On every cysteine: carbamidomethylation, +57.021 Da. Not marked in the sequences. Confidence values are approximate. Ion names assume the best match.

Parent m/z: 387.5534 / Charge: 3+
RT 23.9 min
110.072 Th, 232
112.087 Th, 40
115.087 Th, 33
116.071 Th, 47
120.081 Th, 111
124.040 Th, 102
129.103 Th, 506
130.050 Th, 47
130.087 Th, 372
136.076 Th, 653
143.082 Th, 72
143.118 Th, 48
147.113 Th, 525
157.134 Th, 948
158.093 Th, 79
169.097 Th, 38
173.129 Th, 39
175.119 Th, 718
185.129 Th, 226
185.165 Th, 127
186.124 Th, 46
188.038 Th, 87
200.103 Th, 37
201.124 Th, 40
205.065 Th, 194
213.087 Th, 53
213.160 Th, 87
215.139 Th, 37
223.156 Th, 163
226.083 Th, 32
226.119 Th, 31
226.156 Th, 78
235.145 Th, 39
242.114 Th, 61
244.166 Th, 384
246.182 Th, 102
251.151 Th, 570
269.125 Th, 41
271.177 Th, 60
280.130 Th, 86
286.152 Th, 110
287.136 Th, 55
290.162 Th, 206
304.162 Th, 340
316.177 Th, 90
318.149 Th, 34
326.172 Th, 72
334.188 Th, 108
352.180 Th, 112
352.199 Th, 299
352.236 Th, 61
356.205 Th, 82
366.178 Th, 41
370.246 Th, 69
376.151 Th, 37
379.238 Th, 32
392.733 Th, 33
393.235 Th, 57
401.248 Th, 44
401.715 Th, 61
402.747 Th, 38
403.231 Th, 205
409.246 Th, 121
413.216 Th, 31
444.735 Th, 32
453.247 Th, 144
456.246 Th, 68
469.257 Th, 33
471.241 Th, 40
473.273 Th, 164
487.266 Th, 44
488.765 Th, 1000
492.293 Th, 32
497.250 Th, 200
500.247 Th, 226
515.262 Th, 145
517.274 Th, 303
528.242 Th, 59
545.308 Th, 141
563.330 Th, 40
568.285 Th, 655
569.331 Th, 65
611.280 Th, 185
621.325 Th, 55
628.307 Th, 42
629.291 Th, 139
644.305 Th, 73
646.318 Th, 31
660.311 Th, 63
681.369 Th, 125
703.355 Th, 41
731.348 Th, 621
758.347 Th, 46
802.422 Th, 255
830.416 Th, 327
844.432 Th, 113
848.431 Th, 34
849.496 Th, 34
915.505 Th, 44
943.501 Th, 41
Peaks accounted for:
- R-NH3 immonium, 112.087
- y1-H2O, 129.103
- y1-NH3, 130.087
- Y immonium, 136.076
- y1, 147.113
- a2, 157.134
- b2, 185.129
- y2, 246.182
- internal AQR, 356.205
- internal PDY, 376.151
- y3, 409.246
- y7-NH3++, 444.735
- y7++, 453.247
- y8++, 488.765
- internal QRPD, 497.250
- y9++, 545.308
- y5, 621.325
Peptide call: ALAQRPDYVK (0.99)
Elemental formula: C52H85N15O15; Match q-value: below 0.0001; Precursor neutral mass: 1159.638 Da
Likely interfering peptide: HLTYENVER (3+, m/z 387.53): y1 175.119, b2 251.151, y2 304.162, b3 352.199, y3 403.231, b4 515.262, y4 517.274, b5 644.305, y5 646.318, b6 758.347

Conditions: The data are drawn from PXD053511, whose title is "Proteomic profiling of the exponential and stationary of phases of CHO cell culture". The sample is from Cricetulus griseus. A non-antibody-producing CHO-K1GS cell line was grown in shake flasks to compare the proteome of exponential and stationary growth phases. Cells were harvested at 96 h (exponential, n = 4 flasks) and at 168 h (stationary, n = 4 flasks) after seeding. Cells treated briefly with cycloheximide, pelleted, RIPA lysis with sonication, semi-automated SP3 tryptic digestion; nano-LC C18 (50 cm PepMap) 140 min gradient, Orbitrap Eclipse positive-mode DDA with HCD, Orbitrap MS2. Sample details: strain: CHO-K1GS (non-antibody producing); material: cell pellet; medium: CD FortiCHO with 4 mM L-glutamine; treatment: cycloheximide before harvest; dose: 100 µg/ml for 5 min; time: 96 h (exponential phase). The proteins underwent trypsin digestion. How were the spectra acquired? On Orbitrap Eclipse, using HCD.